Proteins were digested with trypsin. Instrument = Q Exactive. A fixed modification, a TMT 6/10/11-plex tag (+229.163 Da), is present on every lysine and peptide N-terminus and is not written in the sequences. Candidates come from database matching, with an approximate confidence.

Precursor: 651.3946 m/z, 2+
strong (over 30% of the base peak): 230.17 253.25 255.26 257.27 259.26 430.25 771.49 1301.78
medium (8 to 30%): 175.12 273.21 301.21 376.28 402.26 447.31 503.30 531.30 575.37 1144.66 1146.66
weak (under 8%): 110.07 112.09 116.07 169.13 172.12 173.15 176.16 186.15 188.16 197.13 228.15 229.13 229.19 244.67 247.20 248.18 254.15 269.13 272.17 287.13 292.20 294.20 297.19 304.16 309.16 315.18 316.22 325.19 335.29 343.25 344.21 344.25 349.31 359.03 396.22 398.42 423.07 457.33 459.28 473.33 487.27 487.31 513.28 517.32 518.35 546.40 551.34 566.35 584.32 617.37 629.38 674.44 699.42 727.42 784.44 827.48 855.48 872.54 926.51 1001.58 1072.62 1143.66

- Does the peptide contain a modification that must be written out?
  The answer is no.

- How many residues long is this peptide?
  It contains 9 residues.

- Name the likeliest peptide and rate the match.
  AETPVGAAK (firm, 99%)

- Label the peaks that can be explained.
  376.28 = y1, 447.31 = y2, 518.35 = y3, 575.37 = y4, 674.44 = y5, 771.49 = y6, 872.54 = y7, 1001.58 = y8, 301.21 = b1, 430.25 = b2, 531.30 = b3, 727.42 = b5, 784.44 = b6, 855.48 = b7, 926.51 = b8, 513.28 = b3-H2O, 273.21 = a1, 402.26 = a2, 503.30 = a3, 699.42 = a5, 827.48 = a7, 1301.78 = p, 254.15 = internal-PVG, 325.19 = internal-PVGA, 396.22 = internal-PVGAA, 230.17 = whole tag

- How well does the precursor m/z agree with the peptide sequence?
  Theoretical m/z 651.3951; mass error -0.8 ppm.

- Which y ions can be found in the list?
  y1, y2, y3, y4, y5, y6, y7 and y8.

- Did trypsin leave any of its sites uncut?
  None.